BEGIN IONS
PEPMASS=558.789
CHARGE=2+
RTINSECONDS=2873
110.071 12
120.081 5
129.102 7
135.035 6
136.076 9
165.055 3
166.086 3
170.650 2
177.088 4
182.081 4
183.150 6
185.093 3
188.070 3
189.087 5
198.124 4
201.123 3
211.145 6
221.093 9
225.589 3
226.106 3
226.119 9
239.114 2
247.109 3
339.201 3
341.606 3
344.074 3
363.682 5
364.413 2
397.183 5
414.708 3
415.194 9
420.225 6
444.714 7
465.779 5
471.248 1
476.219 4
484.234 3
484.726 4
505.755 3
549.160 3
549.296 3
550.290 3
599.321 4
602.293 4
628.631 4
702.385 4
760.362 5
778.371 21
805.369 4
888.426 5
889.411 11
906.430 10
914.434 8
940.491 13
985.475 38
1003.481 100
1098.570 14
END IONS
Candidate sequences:
- LPQSYIHTSA (confidence 99%)
PTMs: none; Explained intensity: 69%; Bond coverage: 6 of 9; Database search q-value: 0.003; Taxon: Homo sapiens; Neutral mass: 1115.563 Da; Order not fixed by the main ion series: S4-I6, S9-A10
Labelled peaks:
110.07 imm H
136.08 imm Y
177.09 y2
183.15 a2
189.09 int(TS)
198.12 int(PQ-28)
211.15 b2
226.12 int(PQ)
239.11 int(HT)
339.20 b3
397.18 y4-18
415.19 y4
420.23 b7^2+
444.71 y8-18^2+
505.76 b9-17^2+
702.39 b6
760.36 y7-18
778.37 y7
888.43 y8-18
889.41 y8-17
906.43 y8
940.49 b8
985.48 y9-18
1003.48 y9

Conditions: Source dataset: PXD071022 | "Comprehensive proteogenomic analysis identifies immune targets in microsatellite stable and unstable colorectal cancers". Species of origin: Homo sapiens. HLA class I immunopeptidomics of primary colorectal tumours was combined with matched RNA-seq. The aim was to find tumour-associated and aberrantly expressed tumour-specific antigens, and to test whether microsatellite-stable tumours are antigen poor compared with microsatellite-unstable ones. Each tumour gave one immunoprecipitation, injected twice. Sample details: material: primary tumor tissue (colon); clinical group: colorectal adenocarcinoma; extract: HLA class I peptides (W6/32 immunoprecipitation). Peptides analyzed as is, no protease digest. Data were collected on Orbitrap Ascend.